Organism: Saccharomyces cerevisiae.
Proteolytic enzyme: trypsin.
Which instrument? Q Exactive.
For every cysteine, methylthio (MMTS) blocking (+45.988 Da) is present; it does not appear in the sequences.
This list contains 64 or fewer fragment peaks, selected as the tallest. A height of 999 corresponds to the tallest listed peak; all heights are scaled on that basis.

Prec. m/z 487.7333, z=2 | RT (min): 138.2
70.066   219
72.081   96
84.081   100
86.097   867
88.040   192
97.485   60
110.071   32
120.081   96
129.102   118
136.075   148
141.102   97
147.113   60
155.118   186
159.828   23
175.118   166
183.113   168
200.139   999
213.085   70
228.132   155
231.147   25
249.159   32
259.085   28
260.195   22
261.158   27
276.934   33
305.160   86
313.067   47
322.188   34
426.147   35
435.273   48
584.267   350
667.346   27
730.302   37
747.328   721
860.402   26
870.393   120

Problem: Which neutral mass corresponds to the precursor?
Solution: The expression (m/z − 1.00728) × 2 evaluates to 973.452 Da.

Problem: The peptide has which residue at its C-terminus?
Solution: Arginine, symbol R.

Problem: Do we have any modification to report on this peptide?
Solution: No modifications to list.

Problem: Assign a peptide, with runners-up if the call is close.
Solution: NIYCLFR
Confidence in the match: confident, 99%

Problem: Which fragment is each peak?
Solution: 86.097 = immonium L/I, 120.081 = immonium F, 136.075 = immonium Y, 175.118 = y_1, 200.139 = a_2, 228.132 = b_2, 261.158 = int(LF), 305.160 = y_2-NH3, 313.067 = int(YC), 322.188 = y_2, 426.147 = int(IYC), 435.273 = y_3, 584.267 = y_4, 730.302 = y_5-NH3, 747.328 = y_5, 860.402 = y_6

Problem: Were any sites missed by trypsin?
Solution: Count: 0.

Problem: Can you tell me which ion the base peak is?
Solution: m/z 200.139 is assigned as a_2, that is, the first 2 residues (NI), charge 1+, minus CO.

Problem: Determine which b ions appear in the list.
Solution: b2.